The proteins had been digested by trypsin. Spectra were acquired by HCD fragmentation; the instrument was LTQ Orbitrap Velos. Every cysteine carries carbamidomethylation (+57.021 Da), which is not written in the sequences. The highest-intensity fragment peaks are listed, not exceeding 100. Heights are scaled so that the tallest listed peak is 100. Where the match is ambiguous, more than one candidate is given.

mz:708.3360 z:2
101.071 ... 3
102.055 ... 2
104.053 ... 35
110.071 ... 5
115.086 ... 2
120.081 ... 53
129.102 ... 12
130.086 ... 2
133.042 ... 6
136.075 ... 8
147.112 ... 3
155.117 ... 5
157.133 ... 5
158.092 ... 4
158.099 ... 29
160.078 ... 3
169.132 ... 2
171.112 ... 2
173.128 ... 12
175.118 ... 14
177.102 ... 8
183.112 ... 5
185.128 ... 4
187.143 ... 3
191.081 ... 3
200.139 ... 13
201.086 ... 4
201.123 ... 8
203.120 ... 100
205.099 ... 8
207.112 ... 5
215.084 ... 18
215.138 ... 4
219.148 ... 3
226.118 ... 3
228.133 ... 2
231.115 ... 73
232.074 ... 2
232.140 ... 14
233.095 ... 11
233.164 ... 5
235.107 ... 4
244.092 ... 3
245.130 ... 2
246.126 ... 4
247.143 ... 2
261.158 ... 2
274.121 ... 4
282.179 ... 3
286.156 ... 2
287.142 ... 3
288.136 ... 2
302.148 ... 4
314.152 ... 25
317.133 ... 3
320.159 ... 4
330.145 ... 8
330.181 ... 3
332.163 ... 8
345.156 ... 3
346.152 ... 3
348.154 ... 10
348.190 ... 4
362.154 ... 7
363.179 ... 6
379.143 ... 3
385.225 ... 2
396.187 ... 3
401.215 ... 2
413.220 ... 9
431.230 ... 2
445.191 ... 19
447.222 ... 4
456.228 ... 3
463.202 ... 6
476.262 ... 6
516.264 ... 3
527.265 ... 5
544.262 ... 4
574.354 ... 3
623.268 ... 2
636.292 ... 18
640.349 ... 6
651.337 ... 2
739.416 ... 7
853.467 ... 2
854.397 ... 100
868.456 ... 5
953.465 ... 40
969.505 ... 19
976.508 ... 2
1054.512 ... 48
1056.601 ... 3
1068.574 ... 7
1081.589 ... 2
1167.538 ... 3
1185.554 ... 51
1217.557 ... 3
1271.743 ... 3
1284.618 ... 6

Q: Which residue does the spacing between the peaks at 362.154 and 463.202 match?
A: For a gap of 101.048, the match is threonine (T), with residue mass 101.048.

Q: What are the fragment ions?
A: {"175.12": "y1 +R", "232.14": "y2 +G", "363.18": "y3 +M", "476.26": "y4 +L", "636.29": "y5 +C", "854.40": "y7 +FA", "953.47": "y8 +V", "1054.51": "y9 +T", "1185.55": "y10 +M", "1284.62": "y11 +V", "231.12": "b2 +MV", "362.15": "b3 +M", "463.20": "b4 +T", "158.09": "y1-17", "346.15": "y3-17", "1167.54": "y10-18", "445.19": "b4-18", "544.26": "b5-18", "203.12": "a2", "173.13": "int. TV-28", "183.11": "int. TV-18", "201.12": "int. TV", "205.10": "int. MT-28", "215.08": "int. MT-18", "219.15": "int. VF-28", "232.07": "int. AC", "233.10": "int. MT", "245.13": "int. LM", "246.13": "int. CL-28", "247.14": "int. VF", "274.12": "int. CL", "314.15": "int. VMT-18", "330.18": "int. TVF-18", "332.16": "int. VMT", "345.16": "int. ACL", "348.19": "int. TVF", "379.14": "int. FAC", "431.23": "int. VMTV", "104.05": "M immonium", "120.08": "F immonium", "133.04": "C(cam) immonium"}

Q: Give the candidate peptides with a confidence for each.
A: MVMTVFACLMGR
Estimated confidence: confident, 99%
Not ruled out: nothing close

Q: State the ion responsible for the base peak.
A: The ion y7 accounts for m/z 854.397: the last 7 residues (FACLMGR), charge 1+.

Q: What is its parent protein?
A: Plastin-3 (PLS3, P13797), residues 614 to 625.

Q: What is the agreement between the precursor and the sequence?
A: The mass error is -1.3 ppm, as the calculated m/z is 708.3369.